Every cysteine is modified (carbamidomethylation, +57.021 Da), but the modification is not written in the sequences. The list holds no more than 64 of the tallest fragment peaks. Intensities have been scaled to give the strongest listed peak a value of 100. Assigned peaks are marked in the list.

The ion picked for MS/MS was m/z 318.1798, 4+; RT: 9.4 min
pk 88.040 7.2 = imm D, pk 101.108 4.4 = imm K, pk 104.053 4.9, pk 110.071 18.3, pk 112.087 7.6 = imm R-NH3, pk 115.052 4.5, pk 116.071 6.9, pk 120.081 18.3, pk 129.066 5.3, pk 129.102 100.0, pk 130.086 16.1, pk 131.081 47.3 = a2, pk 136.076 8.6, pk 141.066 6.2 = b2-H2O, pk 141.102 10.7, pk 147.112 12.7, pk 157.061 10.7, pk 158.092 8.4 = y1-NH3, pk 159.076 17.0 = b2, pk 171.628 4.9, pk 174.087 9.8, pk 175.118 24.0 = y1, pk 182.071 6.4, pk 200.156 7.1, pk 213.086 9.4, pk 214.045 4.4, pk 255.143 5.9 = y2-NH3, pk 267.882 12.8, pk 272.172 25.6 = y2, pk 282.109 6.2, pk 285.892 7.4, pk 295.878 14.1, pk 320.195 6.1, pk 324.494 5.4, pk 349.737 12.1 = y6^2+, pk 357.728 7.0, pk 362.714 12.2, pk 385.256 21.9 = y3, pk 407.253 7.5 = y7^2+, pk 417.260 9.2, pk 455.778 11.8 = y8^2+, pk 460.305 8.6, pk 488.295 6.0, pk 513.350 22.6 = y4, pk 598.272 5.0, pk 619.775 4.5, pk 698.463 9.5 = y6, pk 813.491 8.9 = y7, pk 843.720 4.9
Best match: SANSPDGKKLPR
Reliability: very strong
Intensity explained: 40%
Backbone bonds with an ion: 8 of 11
Precursor neutral mass: 1268.690 Da

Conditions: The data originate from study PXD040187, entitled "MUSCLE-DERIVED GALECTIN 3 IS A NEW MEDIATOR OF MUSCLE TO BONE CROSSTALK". The specimen is from Mus musculus. Digestion of the proteins employed trypsin. Mass spectrometer used: Q Exactive.